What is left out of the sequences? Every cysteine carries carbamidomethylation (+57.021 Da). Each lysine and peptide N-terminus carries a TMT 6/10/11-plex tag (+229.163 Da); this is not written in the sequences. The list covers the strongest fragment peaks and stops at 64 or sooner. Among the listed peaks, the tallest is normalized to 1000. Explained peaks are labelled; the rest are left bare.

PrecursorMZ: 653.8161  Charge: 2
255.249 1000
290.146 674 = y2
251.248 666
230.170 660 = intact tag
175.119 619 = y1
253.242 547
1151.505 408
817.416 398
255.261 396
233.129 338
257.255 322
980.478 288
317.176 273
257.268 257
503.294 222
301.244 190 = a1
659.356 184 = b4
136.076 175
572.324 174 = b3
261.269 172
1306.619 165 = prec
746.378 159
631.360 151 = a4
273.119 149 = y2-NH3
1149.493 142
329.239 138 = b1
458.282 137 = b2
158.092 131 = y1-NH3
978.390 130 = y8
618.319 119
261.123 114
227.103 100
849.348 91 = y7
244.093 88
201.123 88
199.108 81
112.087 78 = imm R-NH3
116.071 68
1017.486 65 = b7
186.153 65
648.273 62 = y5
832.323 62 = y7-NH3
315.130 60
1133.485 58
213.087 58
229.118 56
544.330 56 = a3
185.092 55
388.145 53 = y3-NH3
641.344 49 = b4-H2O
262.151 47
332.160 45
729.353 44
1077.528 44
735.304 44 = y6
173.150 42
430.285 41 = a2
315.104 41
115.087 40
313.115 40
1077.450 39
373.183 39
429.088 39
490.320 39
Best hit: VENSWGDDR, probability 99%
Modified residues: only the fixed ones; Calculated monoisotopic mass: 1305.6152 Da; Precursor mass error: +1.8 ppm; Bonds covered: 6 of 8; Neutral mass: 1305.618 Da

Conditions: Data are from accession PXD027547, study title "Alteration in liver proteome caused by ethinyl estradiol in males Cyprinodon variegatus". Sample species: Cyprinodon variegatus. Experimental condition: run type: fraction series; material: liver; sex: male; TMT mix: 5 ethinyl estradiol 100 ng/L pools and 5 solvent control (DMSO) pools; time: 7 days exposure. Protease used: trypsin. Acquisition instrument: LTQ Orbitrap Elite.